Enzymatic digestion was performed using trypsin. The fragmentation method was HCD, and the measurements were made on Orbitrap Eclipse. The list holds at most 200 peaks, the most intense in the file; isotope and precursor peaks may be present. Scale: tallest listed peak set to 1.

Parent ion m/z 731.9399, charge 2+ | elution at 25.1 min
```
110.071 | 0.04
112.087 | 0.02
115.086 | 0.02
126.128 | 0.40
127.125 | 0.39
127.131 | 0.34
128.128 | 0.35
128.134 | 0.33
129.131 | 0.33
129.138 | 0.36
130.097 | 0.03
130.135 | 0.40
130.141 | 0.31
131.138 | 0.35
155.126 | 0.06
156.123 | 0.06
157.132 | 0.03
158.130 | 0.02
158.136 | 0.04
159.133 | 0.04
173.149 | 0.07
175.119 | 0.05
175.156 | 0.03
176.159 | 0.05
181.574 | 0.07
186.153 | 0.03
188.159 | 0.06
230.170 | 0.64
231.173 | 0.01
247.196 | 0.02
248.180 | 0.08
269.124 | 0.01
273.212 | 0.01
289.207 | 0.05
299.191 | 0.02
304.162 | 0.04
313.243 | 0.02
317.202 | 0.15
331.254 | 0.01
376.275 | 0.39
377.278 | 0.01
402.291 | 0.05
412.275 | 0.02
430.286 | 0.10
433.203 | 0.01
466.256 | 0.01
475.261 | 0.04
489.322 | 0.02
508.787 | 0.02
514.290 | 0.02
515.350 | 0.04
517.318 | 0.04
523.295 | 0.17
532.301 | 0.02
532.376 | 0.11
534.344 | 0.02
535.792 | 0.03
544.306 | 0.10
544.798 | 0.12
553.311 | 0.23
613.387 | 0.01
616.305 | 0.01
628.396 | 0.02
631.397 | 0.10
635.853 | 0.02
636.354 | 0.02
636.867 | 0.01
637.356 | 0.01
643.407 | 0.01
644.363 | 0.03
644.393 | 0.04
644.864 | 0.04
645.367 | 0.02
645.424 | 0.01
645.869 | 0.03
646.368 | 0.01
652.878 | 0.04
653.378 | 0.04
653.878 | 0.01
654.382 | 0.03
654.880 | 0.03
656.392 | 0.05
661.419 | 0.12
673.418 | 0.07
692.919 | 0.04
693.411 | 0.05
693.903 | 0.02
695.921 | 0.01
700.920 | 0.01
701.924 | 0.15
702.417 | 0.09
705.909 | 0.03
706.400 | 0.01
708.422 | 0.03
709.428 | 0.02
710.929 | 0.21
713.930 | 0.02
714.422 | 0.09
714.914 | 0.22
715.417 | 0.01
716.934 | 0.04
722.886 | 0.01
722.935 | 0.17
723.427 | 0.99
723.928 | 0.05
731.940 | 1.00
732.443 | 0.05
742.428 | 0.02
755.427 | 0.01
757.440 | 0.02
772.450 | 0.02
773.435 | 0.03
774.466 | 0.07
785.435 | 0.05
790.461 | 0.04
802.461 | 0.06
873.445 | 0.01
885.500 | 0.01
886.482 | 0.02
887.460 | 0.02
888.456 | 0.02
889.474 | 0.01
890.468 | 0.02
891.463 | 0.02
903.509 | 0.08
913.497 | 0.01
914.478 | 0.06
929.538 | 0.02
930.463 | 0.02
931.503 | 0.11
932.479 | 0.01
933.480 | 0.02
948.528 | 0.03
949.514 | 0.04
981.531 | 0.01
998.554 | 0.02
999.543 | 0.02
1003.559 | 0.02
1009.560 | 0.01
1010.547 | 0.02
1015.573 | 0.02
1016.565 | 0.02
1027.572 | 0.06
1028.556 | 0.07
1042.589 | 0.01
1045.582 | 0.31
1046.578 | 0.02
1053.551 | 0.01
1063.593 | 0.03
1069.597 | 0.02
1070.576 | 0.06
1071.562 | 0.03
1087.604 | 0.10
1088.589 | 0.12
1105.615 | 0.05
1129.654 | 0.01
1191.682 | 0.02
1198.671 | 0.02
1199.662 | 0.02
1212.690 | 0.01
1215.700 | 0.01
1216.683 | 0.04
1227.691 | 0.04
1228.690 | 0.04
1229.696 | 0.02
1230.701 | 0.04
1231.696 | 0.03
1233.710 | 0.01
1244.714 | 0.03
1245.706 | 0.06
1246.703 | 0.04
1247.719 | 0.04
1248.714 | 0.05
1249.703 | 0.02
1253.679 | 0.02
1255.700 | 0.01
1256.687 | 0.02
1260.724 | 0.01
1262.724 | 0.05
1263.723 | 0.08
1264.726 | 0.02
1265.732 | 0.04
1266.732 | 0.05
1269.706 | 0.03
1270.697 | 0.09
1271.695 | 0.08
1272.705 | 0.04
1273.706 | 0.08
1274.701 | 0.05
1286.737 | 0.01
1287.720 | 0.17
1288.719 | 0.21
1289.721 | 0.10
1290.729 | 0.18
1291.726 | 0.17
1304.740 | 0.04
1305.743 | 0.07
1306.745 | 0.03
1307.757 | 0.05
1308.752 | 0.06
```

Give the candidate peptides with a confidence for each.
[TMT6plex]-SLSREERK[TMT6plex] (very strong)

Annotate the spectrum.
Imm-R-NH3 (112.087), reporter ion (126.128), reporter ion (127.125), reporter ion (127.131), reporter ion (128.128), reporter ion (128.134), reporter ion (129.131), reporter ion (129.138), reporter ion (130.135), reporter ion (130.141), reporter ion (131.138), cleaved tag (230.170), cleaved tag M+1 (231.173), a1 (289.207), b1 (317.202), y1 (376.275), y1 M+1 (377.278), a2 (402.291), b2-H2O (412.275), b2 (430.286), b6(2+) (466.256), a3 (489.322), y6-NH3(2+) (508.787), y2-NH3 (515.350), b3 (517.318), y2 (532.376), b7-NH3(2+) (535.792), b7(2+) (544.306), y3-H2O (643.407), y3-NH3 (644.393), a4 (645.424), b4-NH3 (656.392), y3 (661.419), b4 (673.418), precursor-H2O(2+) (722.935), precursor-NH3(2+) (723.427), precursor-NH3(2+) M+1 (723.928), precursor(2+) (731.940), precursor(2+) M+1 (732.443), y4-H2O (772.450), y4-NH3 (773.435), a5 (774.466), b5-NH3 (785.435), y4 (790.461), b5 (802.461), a6 (903.509), b6-H2O (913.497), b6-NH3 (914.478), y5-NH3 (929.538), b6 (931.503), b7-H2O (1069.597), b7-NH3 (1070.576), b7 (1087.604), y7-NH3 (1129.654)

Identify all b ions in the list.
b1, b2, b3, b4, b5, b6 and b7.

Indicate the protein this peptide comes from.
LanC-like protein 2 (Lancl2, Q9JJK2), residues 237 to 244.